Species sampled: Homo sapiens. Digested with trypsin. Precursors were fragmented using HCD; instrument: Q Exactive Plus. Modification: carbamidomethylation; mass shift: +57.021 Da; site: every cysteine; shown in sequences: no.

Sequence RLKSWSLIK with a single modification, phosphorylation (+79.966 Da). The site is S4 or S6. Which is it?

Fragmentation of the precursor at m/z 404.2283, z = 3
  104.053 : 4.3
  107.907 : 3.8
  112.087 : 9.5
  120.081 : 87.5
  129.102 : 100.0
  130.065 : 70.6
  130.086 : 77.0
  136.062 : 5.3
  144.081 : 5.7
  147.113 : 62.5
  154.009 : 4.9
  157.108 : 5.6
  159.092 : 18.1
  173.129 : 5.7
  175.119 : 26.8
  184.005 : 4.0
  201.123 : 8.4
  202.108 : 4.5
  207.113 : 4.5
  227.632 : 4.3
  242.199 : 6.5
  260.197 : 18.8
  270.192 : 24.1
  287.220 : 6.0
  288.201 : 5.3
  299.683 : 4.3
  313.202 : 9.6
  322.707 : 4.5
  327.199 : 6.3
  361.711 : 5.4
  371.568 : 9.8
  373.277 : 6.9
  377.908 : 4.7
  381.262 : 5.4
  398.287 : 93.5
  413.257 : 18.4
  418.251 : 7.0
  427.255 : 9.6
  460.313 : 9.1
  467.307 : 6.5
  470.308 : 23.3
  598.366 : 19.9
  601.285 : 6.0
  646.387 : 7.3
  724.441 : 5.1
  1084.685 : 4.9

The evidence from y4 at 460.313 and y5 at 646.387 fits S4 and not S6. The site is S4, that is, RLKS(ph)WSLIK.

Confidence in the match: very strong
Labelled peaks: 112.087 [Imm-R-NH3], 129.102 [y1-H2O], 130.086 [y1-NH3], 147.113 [y1], 159.092 [Imm-W], 173.129 [internal SL-CO], 201.123 [internal SL], 242.199 [a2], 260.197 [y2], 270.192 [b2], 327.199 [b5-H3PO4++], 371.568 [precursor-H3PO4+++], 373.277 [y3], 381.262 [b3-NH3], 398.287 [b3], 427.255 [b7-H3PO4++], 460.313 [y4], 467.307 [b4-H3PO4], 646.387 [y5]